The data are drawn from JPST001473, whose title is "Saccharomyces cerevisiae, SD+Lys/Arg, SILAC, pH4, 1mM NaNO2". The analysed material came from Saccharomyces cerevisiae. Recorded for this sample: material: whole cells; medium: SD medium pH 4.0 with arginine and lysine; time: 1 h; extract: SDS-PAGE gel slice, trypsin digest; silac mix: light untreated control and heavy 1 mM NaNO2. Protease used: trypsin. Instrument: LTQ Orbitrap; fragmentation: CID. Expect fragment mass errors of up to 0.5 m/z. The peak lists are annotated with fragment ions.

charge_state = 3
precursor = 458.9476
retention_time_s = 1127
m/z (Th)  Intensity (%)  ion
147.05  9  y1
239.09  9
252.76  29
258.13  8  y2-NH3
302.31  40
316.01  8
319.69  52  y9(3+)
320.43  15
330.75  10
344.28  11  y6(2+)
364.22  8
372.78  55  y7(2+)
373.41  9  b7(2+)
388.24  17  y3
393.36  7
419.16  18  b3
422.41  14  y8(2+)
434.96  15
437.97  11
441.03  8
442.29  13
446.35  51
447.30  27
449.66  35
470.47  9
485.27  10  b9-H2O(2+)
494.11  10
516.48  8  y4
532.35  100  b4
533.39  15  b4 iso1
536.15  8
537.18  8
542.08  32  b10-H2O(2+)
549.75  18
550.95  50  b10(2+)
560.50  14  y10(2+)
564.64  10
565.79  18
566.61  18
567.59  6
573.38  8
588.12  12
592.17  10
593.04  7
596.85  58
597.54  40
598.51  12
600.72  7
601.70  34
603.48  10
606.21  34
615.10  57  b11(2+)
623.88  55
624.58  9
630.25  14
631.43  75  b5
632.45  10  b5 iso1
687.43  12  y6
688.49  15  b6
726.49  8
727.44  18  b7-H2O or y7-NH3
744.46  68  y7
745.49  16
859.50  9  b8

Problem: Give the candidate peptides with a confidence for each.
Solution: VRYLVGGNKIQK
Estimated probability: 99%